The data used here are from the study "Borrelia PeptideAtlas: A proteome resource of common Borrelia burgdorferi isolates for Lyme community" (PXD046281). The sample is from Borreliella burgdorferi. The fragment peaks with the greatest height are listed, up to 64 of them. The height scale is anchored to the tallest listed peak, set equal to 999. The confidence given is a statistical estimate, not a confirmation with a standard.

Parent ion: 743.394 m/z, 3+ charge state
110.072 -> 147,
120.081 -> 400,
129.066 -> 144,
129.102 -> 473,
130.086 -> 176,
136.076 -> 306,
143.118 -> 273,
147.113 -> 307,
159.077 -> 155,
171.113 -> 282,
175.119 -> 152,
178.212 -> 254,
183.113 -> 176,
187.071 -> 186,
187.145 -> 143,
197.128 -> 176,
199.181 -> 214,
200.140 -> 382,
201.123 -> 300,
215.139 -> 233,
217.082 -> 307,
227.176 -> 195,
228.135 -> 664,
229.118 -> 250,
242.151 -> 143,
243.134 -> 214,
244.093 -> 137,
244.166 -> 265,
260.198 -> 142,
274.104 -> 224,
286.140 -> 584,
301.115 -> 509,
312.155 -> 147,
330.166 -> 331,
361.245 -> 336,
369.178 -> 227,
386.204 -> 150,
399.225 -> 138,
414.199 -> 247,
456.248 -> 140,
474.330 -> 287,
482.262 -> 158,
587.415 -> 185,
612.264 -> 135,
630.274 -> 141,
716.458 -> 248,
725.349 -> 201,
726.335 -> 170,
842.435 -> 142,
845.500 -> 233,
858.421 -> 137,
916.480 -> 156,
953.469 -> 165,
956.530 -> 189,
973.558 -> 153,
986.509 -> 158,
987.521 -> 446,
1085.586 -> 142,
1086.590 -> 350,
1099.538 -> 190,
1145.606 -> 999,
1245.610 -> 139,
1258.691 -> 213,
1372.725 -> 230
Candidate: GQ(+0.98)NISELINLGDQEEILTIK
Match confidence: tentative, 50%
Lower-ranked matches: GQN(+0.98)ISELINLGDQEEILTIK - tentative, 45%
Localization is not certain.
Measured neutral mass: 2227.160 Da
Labelled peaks, taking the likeliest candidate:
y1-H2O: 129.102
y1-NH3: 130.086
y1: 147.113
a2: 159.077
b2: 187.071
y2: 260.198
int. LGD: 286.140
b3: 301.115
int. ISE-H2O: 312.155
int. ISE: 330.166
y3: 361.245
a4: 386.204
b4: 414.199
y4: 474.330
y5: 587.415
b6-H2O: 612.264
b6: 630.274
y6: 716.458
b7-H2O: 725.349
b7-NH3: 726.335
y7: 845.500
y8-NH3: 956.530
y8: 973.558
y10: 1145.606
y11: 1258.691
y12: 1372.725